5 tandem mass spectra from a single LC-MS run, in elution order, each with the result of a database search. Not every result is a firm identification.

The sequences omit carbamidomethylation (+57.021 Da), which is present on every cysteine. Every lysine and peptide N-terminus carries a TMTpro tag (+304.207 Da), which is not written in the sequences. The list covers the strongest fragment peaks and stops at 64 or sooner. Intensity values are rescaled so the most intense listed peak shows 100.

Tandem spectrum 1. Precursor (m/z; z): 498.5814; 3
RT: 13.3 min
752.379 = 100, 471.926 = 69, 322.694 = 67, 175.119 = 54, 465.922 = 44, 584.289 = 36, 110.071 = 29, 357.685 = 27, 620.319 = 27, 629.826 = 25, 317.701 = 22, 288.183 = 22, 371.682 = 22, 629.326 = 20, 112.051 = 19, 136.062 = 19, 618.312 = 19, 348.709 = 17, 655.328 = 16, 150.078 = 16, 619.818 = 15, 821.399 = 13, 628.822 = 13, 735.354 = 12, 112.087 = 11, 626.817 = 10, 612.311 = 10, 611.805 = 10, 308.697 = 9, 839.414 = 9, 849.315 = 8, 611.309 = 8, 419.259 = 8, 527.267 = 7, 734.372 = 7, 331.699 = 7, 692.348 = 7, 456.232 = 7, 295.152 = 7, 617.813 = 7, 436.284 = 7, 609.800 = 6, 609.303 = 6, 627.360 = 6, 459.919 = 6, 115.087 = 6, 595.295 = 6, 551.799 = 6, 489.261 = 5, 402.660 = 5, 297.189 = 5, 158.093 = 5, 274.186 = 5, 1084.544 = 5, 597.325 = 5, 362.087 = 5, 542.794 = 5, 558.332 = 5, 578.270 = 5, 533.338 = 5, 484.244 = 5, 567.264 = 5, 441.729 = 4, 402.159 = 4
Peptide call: GGRS[Phospho]PAGASGHR
Estimated confidence: confident
Not ruled out: none found
Molecular formula: C51[13C]7H98N21[15N]2O21P
Protein: Intracellular hyaluronan-binding protein 4 (HABP4, Q5JVS0)
Organism: Homo sapiens
Peak identities:
752.379 = 100 [y8+], 471.926 = 69 [unassigned], 322.694 = 67 [b4-H3PO4++], 175.119 = 54 [y1+], 465.922 = 44 [prec-H3PO4+++], 584.289 = 36 [y6+], 110.071 = 29 [immonium H], 357.685 = 27 [unassigned], 620.319 = 27 [unassigned], 629.826 = 25 [unassigned], 317.701 = 22 [unassigned], 288.183 = 22 [b3++], 371.682 = 22 [b4++], 629.326 = 20 [unassigned], 112.051 = 19 [unassigned], 136.062 = 19 [unassigned], 618.312 = 19 [unassigned], 348.709 = 17 [unassigned], 655.328 = 16 [y7+], 150.078 = 16 [unassigned], 619.818 = 15 [unassigned], 821.399 = 13 [b5-H2O+], 628.822 = 13 [unassigned], 735.354 = 12 [y8-NH3+], 112.087 = 11 [immonium R-NH3], 626.817 = 10 [unassigned], 612.311 = 10 [unassigned], 611.805 = 10 [unassigned], 308.697 = 9 [unassigned], 839.414 = 9 [b5+], 849.315 = 8 [unassigned], 611.309 = 8 [unassigned], 419.259 = 8 [b2+], 527.267 = 7 [y5+], 734.372 = 7 [y8-H2O+], 331.699 = 7 [unassigned], 692.348 = 7 [unassigned], 456.232 = 7 [y4+], 295.152 = 7 [y2-NH3+], 617.813 = 7 [unassigned], 436.284 = 7 [unassigned], 609.800 = 6 [unassigned], 609.303 = 6 [unassigned], 627.360 = 6 [unassigned], 459.919 = 6 [unassigned], 115.087 = 6 [unassigned], 595.295 = 6 [unassigned], 551.799 = 6 [unassigned], 489.261 = 5 [unassigned], 402.660 = 5 [unassigned], 297.189 = 5 [unassigned], 158.093 = 5 [y1-NH3+], 274.186 = 5 [unassigned], 1084.544 = 5 [unassigned], 597.325 = 5 [unassigned], 362.087 = 5 [unassigned], 542.794 = 5 [b10-H3PO4++], 558.332 = 5 [b3-NH3+], 578.270 = 5 [unassigned], 533.338 = 5 [unassigned], 484.244 = 5 [unassigned], 567.264 = 5 [y6-NH3+], 441.729 = 4 [unassigned], 402.159 = 4 [unassigned]

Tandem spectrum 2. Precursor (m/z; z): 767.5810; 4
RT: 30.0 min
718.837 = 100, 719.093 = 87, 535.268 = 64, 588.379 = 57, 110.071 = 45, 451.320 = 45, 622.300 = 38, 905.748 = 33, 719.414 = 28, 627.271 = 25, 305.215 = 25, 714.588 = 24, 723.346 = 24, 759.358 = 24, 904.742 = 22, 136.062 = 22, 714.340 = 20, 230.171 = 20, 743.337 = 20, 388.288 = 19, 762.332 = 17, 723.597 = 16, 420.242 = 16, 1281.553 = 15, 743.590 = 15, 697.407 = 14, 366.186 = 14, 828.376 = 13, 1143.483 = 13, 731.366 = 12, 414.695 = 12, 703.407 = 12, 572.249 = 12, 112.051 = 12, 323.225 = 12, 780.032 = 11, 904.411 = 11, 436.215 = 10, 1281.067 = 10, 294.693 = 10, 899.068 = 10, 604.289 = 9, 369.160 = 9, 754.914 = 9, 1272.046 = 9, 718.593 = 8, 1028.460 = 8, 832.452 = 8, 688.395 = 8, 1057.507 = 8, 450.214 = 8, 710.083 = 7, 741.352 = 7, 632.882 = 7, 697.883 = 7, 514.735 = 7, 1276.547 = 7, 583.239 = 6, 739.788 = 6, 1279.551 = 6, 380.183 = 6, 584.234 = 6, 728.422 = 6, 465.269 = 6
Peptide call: DT[Phospho]LEGAGDTSEVMDTQAGSVDEENGR
Estimated confidence: tentative
Not ruled out: none found
Peak identities:
718.837 = 100 [unassigned], 719.093 = 87 [unassigned], 535.268 = 64 [unassigned], 588.379 = 57 [unassigned], 110.071 = 45 [unassigned], 451.320 = 45 [unassigned], 622.300 = 38 [unassigned], 905.748 = 33 [unassigned], 719.414 = 28 [unassigned], 627.271 = 25 [unassigned], 305.215 = 25 [whole tag], 714.588 = 24 [unassigned], 723.346 = 24 [unassigned], 759.358 = 24 [unassigned], 904.742 = 22 [unassigned], 136.062 = 22 [unassigned], 714.340 = 20 [b3+], 230.171 = 20 [unassigned], 743.337 = 20 [unassigned], 388.288 = 19 [unassigned], 762.332 = 17 [unassigned], 723.597 = 16 [unassigned], 420.242 = 16 [b1+], 1281.553 = 15 [unassigned], 743.590 = 15 [unassigned], 697.407 = 14 [unassigned], 366.186 = 14 [unassigned], 828.376 = 13 [unassigned], 1143.483 = 13 [b8+], 731.366 = 12 [unassigned], 414.695 = 12 [unassigned], 703.407 = 12 [unassigned], 572.249 = 12 [y11-H2O++], 112.051 = 12 [unassigned], 323.225 = 12 [unassigned], 780.032 = 11 [unassigned], 904.411 = 11 [unassigned], 436.215 = 10 [unassigned], 1281.067 = 10 [unassigned], 294.693 = 10 [unassigned], 899.068 = 10 [unassigned], 604.289 = 9 [unassigned], 369.160 = 9 [unassigned], 754.914 = 9 [unassigned], 1272.046 = 9 [unassigned], 718.593 = 8 [unassigned], 1028.460 = 8 [b7+], 832.452 = 8 [unassigned], 688.395 = 8 [unassigned], 1057.507 = 8 [unassigned], 450.214 = 8 [unassigned], 710.083 = 7 [unassigned], 741.352 = 7 [unassigned], 632.882 = 7 [unassigned], 697.883 = 7 [unassigned], 514.735 = 7 [unassigned], 1276.547 = 7 [unassigned], 583.239 = 6 [b2-H2O+], 739.788 = 6 [unassigned], 1279.551 = 6 [unassigned], 380.183 = 6 [unassigned], 584.234 = 6 [unassigned], 728.422 = 6 [unassigned], 465.269 = 6 [unassigned]

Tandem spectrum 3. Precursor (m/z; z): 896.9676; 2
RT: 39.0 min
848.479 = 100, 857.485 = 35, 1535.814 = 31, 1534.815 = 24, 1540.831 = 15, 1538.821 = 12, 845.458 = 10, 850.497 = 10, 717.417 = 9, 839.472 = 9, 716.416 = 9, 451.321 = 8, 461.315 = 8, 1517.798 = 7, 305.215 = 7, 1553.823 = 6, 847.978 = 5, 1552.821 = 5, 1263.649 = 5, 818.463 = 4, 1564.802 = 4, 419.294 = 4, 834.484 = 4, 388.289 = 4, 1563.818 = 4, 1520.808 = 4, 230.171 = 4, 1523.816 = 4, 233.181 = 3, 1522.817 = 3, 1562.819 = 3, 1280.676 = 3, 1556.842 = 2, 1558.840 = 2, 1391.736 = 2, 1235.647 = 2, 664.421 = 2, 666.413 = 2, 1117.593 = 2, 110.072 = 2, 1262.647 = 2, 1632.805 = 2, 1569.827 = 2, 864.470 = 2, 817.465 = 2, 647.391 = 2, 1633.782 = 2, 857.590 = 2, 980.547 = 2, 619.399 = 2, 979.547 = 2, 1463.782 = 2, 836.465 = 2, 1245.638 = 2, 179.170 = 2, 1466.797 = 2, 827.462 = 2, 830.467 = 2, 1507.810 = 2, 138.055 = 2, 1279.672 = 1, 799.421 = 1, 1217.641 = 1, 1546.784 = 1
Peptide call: RWS[Phospho]EPSSQK
Estimated confidence: fairly confident
Not ruled out: none found
Molecular formula: C63[13C]14H124N17[15N]4O25P
Protein: Phosphatidate phosphatase LPIN3 (LPIN3, Q9BQK8)
Organism: Homo sapiens
Peak identities:
848.479 = 100 [unassigned], 857.485 = 35 [unassigned], 1535.814 = 31 [unassigned], 1534.815 = 24 [unassigned], 1540.831 = 15 [unassigned], 1538.821 = 12 [unassigned], 845.458 = 10 [b4-H3PO4+], 850.497 = 10 [y5+], 717.417 = 9 [unassigned], 839.472 = 9 [unassigned], 716.416 = 9 [b3-H3PO4+], 451.321 = 8 [y1+], 461.315 = 8 [b1+], 1517.798 = 7 [unassigned], 305.215 = 7 [whole tag], 1553.823 = 6 [unassigned], 847.978 = 5 [prec-H3PO4++], 1552.821 = 5 [unassigned], 1263.649 = 5 [unassigned], 818.463 = 4 [unassigned], 1564.802 = 4 [unassigned], 419.294 = 4 [unassigned], 834.484 = 4 [unassigned], 388.289 = 4 [unassigned], 1563.818 = 4 [unassigned], 1520.808 = 4 [unassigned], 230.171 = 4 [unassigned], 1523.816 = 4 [unassigned], 233.181 = 3 [unassigned], 1522.817 = 3 [unassigned], 1562.819 = 3 [unassigned], 1280.676 = 3 [unassigned], 1556.842 = 2 [unassigned], 1558.840 = 2 [unassigned], 1391.736 = 2 [unassigned], 1235.647 = 2 [unassigned], 664.421 = 2 [unassigned], 666.413 = 2 [y3+], 1117.593 = 2 [unassigned], 110.072 = 2 [unassigned], 1262.647 = 2 [unassigned], 1632.805 = 2 [unassigned], 1569.827 = 2 [unassigned], 864.470 = 2 [unassigned], 817.465 = 2 [unassigned], 647.391 = 2 [b2+], 1633.782 = 2 [unassigned], 857.590 = 2 [unassigned], 980.547 = 2 [y6+ M+1], 619.399 = 2 [a2+], 979.547 = 2 [y6+], 1463.782 = 2 [unassigned], 836.465 = 2 [unassigned], 1245.638 = 2 [unassigned], 179.170 = 2 [unassigned], 1466.797 = 2 [unassigned], 827.462 = 2 [unassigned], 830.467 = 2 [unassigned], 1507.810 = 2 [unassigned], 138.055 = 2 [unassigned], 1279.672 = 1 [unassigned], 799.421 = 1 [unassigned], 1217.641 = 1 [unassigned], 1546.784 = 1 [unassigned]

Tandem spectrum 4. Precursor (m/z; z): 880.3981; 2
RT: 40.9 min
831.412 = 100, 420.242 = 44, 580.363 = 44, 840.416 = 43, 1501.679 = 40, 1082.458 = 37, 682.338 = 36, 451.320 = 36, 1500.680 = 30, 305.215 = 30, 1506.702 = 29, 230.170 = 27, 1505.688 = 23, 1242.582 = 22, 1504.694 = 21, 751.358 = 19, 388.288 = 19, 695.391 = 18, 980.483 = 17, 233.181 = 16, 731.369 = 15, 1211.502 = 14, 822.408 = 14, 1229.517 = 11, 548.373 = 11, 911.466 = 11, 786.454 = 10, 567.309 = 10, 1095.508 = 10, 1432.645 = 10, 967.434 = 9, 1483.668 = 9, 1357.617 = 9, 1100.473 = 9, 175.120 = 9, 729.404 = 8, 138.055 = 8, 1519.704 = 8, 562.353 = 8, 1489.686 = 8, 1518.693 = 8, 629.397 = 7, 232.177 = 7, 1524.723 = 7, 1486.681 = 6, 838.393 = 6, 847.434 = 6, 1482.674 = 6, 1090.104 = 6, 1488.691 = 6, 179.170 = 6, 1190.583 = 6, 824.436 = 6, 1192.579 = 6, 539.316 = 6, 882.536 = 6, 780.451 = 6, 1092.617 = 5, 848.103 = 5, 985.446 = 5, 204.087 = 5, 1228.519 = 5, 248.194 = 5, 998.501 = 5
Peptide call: DFDS[Phospho]SEDEK
Estimated confidence: fairly confident
Not ruled out: none found
Molecular formula: C59[13C]14H113N12[15N]4O31P
Protein: Transcriptional regulator ATRX (ATRX, P46100)
Organism: Homo sapiens
Peak identities:
831.412 = 100 [prec-H3PO4++], 420.242 = 44 [b1+], 580.363 = 44 [y2+], 840.416 = 43 [unassigned], 1501.679 = 40 [unassigned], 1082.458 = 37 [b7-H3PO4+], 682.338 = 36 [b3+], 451.320 = 36 [y1+], 1500.680 = 30 [unassigned], 305.215 = 30 [whole tag], 1506.702 = 29 [unassigned], 230.170 = 27 [unassigned], 1505.688 = 23 [unassigned], 1242.582 = 22 [y8-H3PO4+], 1504.694 = 21 [unassigned], 751.358 = 19 [b4-H3PO4+], 388.288 = 19 [unassigned], 695.391 = 18 [y3+], 980.483 = 17 [y6-H3PO4+], 233.181 = 16 [unassigned], 731.369 = 15 [unassigned], 1211.502 = 14 [b8-H3PO4+], 822.408 = 14 [unassigned], 1229.517 = 11 [unassigned], 548.373 = 11 [unassigned], 911.466 = 11 [y5+], 786.454 = 10 [unassigned], 567.309 = 10 [b2+], 1095.508 = 10 [y7-H3PO4+], 1432.645 = 10 [unassigned], 967.434 = 9 [b6-H3PO4+], 1483.668 = 9 [unassigned], 1357.617 = 9 [unassigned], 1100.473 = 9 [unassigned], 175.120 = 9 [unassigned], 729.404 = 8 [unassigned], 138.055 = 8 [unassigned], 1519.704 = 8 [unassigned], 562.353 = 8 [y2-H2O+], 1489.686 = 8 [unassigned], 1518.693 = 8 [unassigned], 629.397 = 7 [unassigned], 232.177 = 7 [unassigned], 1524.723 = 7 [unassigned], 1486.681 = 6 [unassigned], 838.393 = 6 [b5-H3PO4+], 847.434 = 6 [unassigned], 1482.674 = 6 [unassigned], 1090.104 = 6 [unassigned], 1488.691 = 6 [unassigned], 179.170 = 6 [unassigned], 1190.583 = 6 [unassigned], 824.436 = 6 [y4+], 1192.579 = 6 [unassigned], 539.316 = 6 [a2+], 882.536 = 6 [unassigned], 780.451 = 6 [unassigned], 1092.617 = 5 [unassigned], 848.103 = 5 [unassigned], 985.446 = 5 [unassigned], 204.087 = 5 [unassigned], 1228.519 = 5 [unassigned], 248.194 = 5 [unassigned], 998.501 = 5 [unassigned]

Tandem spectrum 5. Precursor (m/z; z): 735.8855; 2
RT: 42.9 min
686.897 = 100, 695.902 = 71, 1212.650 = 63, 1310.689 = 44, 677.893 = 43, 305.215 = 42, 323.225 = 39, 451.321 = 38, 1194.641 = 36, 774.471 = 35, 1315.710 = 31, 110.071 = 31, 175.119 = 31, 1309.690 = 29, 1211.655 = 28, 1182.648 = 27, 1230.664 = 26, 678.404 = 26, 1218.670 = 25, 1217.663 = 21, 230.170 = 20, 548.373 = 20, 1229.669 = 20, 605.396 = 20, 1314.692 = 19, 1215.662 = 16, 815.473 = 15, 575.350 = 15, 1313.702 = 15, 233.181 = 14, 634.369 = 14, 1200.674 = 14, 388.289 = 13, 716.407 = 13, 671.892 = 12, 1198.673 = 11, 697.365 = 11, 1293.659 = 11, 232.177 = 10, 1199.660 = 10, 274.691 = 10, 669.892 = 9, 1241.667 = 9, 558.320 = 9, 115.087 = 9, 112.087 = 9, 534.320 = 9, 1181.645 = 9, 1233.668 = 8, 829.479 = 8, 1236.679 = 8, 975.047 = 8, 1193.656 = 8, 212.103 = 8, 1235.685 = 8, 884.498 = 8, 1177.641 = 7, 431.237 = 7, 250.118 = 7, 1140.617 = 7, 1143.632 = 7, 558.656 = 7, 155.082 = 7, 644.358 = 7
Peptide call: PSS[Phospho]VTALGQAR
Estimated confidence: fairly confident
Not ruled out: PS[Phospho]SVTALGQAR [doubtful]
Molecular formula: C53[13C]7H105N16[15N]2O22P
Protein: Sodium-independent sulfate anion transporter (SLC26A11, Q86WA9)
Organism: Homo sapiens
Peak identities under the best match:
686.897 = 100 [prec-H3PO4++], 695.902 = 71 [unassigned], 1212.650 = 63 [unassigned], 1310.689 = 44 [unassigned], 677.893 = 43 [unassigned], 305.215 = 42 [whole tag], 323.225 = 39 [unassigned], 451.321 = 38 [unassigned], 1194.641 = 36 [unassigned], 774.471 = 35 [unassigned], 1315.710 = 31 [unassigned], 110.071 = 31 [unassigned], 175.119 = 31 [y1+], 1309.690 = 29 [unassigned], 1211.655 = 28 [unassigned], 1182.648 = 27 [unassigned], 1230.664 = 26 [unassigned], 678.404 = 26 [unassigned], 1218.670 = 25 [unassigned], 1217.663 = 21 [unassigned], 230.170 = 20 [unassigned], 548.373 = 20 [unassigned], 1229.669 = 20 [unassigned], 605.396 = 20 [unassigned], 1314.692 = 19 [unassigned], 1215.662 = 16 [unassigned], 815.473 = 15 [y8+], 575.350 = 15 [unassigned], 1313.702 = 15 [unassigned], 233.181 = 14 [unassigned], 634.369 = 14 [unassigned], 1200.674 = 14 [unassigned], 388.289 = 13 [unassigned], 716.407 = 13 [y7+], 671.892 = 12 [unassigned], 1198.673 = 11 [b10-H3PO4+], 697.365 = 11 [unassigned], 1293.659 = 11 [unassigned], 232.177 = 10 [unassigned], 1199.660 = 10 [unassigned], 274.691 = 10 [unassigned], 669.892 = 9 [unassigned], 1241.667 = 9 [unassigned], 558.320 = 9 [b3-H3PO4+], 115.087 = 9 [unassigned], 112.087 = 9 [immonium R-NH3], 534.320 = 9 [unassigned], 1181.645 = 9 [unassigned], 1233.668 = 8 [unassigned], 829.479 = 8 [b6-H3PO4+], 1236.679 = 8 [unassigned], 975.047 = 8 [unassigned], 1193.656 = 8 [unassigned], 212.103 = 8 [unassigned], 1235.685 = 8 [unassigned], 884.498 = 8 [y9-H3PO4+], 1177.641 = 7 [unassigned], 431.237 = 7 [y4+], 250.118 = 7 [unassigned], 1140.617 = 7 [unassigned], 1143.632 = 7 [unassigned], 558.656 = 7 [unassigned], 155.082 = 7 [unassigned], 644.358 = 7 [unassigned]

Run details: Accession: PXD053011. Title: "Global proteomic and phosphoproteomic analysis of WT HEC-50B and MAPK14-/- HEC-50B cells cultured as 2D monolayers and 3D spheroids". Material from Homo sapiens was analysed. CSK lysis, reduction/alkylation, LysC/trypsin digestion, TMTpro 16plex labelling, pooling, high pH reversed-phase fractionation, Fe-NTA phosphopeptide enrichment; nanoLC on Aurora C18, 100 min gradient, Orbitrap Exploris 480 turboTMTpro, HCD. Sample details: strain: HEC-50B; material: cells; time: 12 days culture; extract: phosphopeptides (Fe-NTA enrichment); mixed conditions: wild type and MAPK14 knockout, 2D monolayer and 3D spheroid; fraction: 3. Digest: trypsin. These are HCD spectra acquired on Orbitrap Exploris 480.